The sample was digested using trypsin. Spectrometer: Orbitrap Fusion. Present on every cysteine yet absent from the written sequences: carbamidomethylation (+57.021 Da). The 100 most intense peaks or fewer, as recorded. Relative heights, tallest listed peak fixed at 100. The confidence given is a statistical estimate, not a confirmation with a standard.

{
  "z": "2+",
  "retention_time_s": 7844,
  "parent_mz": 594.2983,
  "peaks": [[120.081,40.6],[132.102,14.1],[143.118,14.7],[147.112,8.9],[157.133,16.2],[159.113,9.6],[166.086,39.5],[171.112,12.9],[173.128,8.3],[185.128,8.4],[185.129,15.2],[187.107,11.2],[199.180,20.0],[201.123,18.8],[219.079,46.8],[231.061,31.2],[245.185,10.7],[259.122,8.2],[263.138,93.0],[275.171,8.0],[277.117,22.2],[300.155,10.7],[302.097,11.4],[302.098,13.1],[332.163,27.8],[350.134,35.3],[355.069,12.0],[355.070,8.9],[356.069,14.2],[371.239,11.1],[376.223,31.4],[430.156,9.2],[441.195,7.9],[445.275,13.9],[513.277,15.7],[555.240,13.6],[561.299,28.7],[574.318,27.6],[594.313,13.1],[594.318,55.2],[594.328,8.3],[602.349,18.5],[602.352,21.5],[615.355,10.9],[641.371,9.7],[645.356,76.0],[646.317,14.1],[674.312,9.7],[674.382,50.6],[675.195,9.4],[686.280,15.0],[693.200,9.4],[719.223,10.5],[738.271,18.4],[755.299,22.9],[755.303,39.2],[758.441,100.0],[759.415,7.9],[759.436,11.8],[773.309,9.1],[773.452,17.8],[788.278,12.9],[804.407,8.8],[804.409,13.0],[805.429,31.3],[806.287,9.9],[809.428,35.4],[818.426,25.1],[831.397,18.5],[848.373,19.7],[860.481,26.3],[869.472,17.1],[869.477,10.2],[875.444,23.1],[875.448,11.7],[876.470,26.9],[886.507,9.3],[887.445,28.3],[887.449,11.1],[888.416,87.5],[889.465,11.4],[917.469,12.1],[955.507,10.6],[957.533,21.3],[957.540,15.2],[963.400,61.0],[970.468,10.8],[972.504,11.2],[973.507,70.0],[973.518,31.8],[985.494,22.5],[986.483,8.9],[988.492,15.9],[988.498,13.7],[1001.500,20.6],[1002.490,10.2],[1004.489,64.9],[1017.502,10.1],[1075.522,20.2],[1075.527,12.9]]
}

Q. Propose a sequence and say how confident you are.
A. DDAQLAEAVQK
Certainty: 99%
Also possible: none found

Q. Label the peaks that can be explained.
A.
147.112 → y1
275.171 → y2
445.275 → y4
574.318 → y5
645.356 → y6
758.441 → y7
886.507 → y8
957.533 → y9
231.061 → b2
302.098 → b3
430.156 → b4
869.472 → y8-NH3